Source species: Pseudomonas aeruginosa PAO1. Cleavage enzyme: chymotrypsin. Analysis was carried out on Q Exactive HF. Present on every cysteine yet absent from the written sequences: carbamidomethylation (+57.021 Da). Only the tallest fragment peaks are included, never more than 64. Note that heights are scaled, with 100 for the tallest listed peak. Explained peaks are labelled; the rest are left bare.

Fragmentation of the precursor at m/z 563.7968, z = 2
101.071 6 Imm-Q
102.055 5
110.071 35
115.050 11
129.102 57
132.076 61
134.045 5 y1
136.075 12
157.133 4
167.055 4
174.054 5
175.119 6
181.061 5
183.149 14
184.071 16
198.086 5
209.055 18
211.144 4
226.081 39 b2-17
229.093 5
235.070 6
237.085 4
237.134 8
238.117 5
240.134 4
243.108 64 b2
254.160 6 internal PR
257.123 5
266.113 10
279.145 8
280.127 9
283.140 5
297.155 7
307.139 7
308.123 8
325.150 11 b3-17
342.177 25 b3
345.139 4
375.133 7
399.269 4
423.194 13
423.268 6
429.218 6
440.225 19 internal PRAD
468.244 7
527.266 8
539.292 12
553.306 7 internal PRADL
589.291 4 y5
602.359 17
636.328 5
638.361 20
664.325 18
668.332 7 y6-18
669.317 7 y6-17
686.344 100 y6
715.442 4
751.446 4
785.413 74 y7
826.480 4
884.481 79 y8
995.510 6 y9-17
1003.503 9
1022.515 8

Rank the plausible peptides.
NQVVPRADLD (98%)

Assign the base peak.
For m/z 686.344, the assignment is y6: the last 6 residues (PRADLD), charge 1+.

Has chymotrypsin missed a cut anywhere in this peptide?
1 skipped, after L9.